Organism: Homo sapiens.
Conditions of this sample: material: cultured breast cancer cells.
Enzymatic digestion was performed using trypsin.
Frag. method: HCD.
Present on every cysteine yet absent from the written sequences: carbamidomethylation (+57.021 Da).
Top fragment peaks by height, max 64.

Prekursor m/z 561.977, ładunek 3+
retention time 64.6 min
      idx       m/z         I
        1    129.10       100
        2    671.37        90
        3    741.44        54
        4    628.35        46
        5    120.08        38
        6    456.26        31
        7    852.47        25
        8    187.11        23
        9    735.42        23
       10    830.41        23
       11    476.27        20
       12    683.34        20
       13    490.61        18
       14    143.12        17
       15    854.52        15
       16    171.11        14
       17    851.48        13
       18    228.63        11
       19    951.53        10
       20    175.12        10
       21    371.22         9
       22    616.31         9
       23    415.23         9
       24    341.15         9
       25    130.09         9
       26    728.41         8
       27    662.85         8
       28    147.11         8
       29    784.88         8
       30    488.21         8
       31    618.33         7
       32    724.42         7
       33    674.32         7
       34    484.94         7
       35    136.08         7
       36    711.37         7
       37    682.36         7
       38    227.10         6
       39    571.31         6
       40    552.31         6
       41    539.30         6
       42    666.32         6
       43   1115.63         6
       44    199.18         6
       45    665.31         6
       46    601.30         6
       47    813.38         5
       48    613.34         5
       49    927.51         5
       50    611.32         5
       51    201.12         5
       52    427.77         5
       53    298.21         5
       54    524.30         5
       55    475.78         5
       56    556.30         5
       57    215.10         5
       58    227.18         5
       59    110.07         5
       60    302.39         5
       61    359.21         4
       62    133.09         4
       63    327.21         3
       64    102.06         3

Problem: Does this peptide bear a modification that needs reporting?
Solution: No, none.

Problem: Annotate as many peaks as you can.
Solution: 147.11 -> y1+ +K | 415.23 -> y4+ +PGN | 628.35 -> y6+ +GR | 741.44 -> y7+ +I | 371.22 -> y7++ | 854.52 -> y8+ +L | 427.77 -> y8++ | 1115.63 -> y10+ +NF | 671.37 -> y12++ +PE | 735.42 -> y13++ +K | 490.61 -> y13+++ | 215.10 -> b2+ +DV | 683.34 -> b6+ | 830.41 -> b7+ +F | 129.10 -> y1-H2O+ | 130.09 -> y1-NH3+ | 611.32 -> y6-NH3+ | 724.42 -> y7-NH3+ | 662.85 -> y12-NH3++ | 666.32 -> b6-NH3+ | 813.38 -> b7-NH3+ | 187.11 -> a2+ | 556.30 -> p-NH3+++ | 143.12 -> internal IG-CO | 171.11 -> internal IG | 199.18 -> internal LI-CO | 227.10 -> internal PE | 227.18 -> internal LI | 341.15 -> internal PEN | 488.21 -> internal PENF | 601.30 -> internal PENFL | 102.06 -> immonium E | 120.08 -> immonium F

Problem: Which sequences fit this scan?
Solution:
1. DVKPENFLIGRPGNK, firm